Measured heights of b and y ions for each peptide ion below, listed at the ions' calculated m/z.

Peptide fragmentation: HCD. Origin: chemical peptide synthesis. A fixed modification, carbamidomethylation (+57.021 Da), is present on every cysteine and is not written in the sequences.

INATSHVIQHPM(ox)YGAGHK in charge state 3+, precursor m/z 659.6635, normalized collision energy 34
147.113   100 <y1>
228.134   83 <b2>
284.172   16 <y2>
299.171   26 <b3>
438.705   58 <y8²⁺>
507.235   18 <y9²⁺>
624.310   26 <b6>
627.806   26 <y11²⁺>
677.340   24 <y12²⁺>
723.378   22 <b7>
745.870   27 <y13²⁺>
789.386   26 <y14²⁺>
875.428   17 <y16²⁺>
876.403   65 <y8>
964.521   21 <b9>
1101.580   28 <b10>
1254.605   17 <y11>

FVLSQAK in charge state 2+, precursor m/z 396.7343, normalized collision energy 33
147.113   13 <y1>
218.150   38 <y2>
247.144   19 <b2>
273.666   1 <y5²⁺>
346.208   14 <y3>
360.228   1 <b3>
433.241   61 <y4>
546.325   100 <y5>
645.393   18 <y6>

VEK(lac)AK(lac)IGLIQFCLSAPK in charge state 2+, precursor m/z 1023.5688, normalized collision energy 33
147.113   17 <y1>
229.118   26 <b2>
244.166   61 <y2>
315.203   13 <y3>
402.235   23 <y4>
429.234   100 <b3>
500.271   51 <b4>
515.319   16 <y5>
700.388   32 <b5>
813.472   5 <b6>
870.493   8 <b7>
974.035   3 <y16²⁺>
983.577   4 <b8>
1233.666   21 <y11>

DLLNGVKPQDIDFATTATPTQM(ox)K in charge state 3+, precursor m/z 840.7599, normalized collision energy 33
147.113   16 <y1>
229.118   69 <b2>
310.657   4 <y5²⁺>
342.202   19 <b3>
422.207   4 <y3>
456.245   7 <b4>
513.267   10 <b5>
523.254   7 <y4>
540.788   10 <b10²⁺>
597.330   5 <b11²⁺>
612.335   22 <b6>
620.307   100 <y5>
654.843   17 <b12²⁺>
721.355   41 <y6>
728.378   17 <b13²⁺>
792.392   36 <y7>
893.440   27 <y8>
965.541   8 <b9>
994.487   34 <y9>
1065.525   10 <y10>
1080.568   28 <b10>
1193.652   9 <b11>
1212.593   13 <y11>
1308.679   68 <b12>
1455.748   8 <b13>
1526.785   6 <b14>

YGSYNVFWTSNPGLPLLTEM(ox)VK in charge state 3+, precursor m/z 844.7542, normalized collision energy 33
147.113   6 <y1>
221.092   6 <b2>
246.181   3 <y2>
308.124   4 <b3>
312.157   2 <y5²⁺>
393.217   10 <y3>
473.768   25 <y8²⁺>
522.259   5 <y4>
530.310   2 <y9²⁺>
585.230   4 <b5>
607.347   4 <y11²⁺>
623.307   23 <y5>
684.299   13 <b6>
736.391   26 <y6>
831.367   8 <b7>
849.475   13 <y7>
946.528   100 <y8>
1017.446   5 <b8>
1059.612   4 <y9>
1116.633   4 <y10>
1118.494   3 <b9>
1205.526   2 <b10>
1213.686   14 <y11>
1319.569   4 <b11>
1327.729   2 <y12>
1473.643   2 <b13>

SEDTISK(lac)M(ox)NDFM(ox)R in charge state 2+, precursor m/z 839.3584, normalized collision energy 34
175.119   100 <y1>
217.082   76 <b2>
332.109   23 <b3>
433.157   48 <b4>
845.328   15 <y6>
1132.476   24 <y8>

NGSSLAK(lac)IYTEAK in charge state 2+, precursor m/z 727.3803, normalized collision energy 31
147.113   18 <y1>
172.072   55 <b2>
218.150   33 <y2>
259.104   32 <b3>
346.136   9 <b4>
347.193   16 <y3>
448.240   48 <y4>
459.220   5 <b5>
462.755   1 <y7²⁺>
498.274   2 <y8²⁺>
530.257   5 <b6>
611.304   61 <y5>
670.359   1 <y12²⁺>
724.388   67 <y6>
730.373   3 <b7>
924.504   63 <y7>
995.541   100 <y8>
1108.625   21 <y9>
1195.657   41 <y10>
1282.689   8 <y11>
1339.710   2 <y12>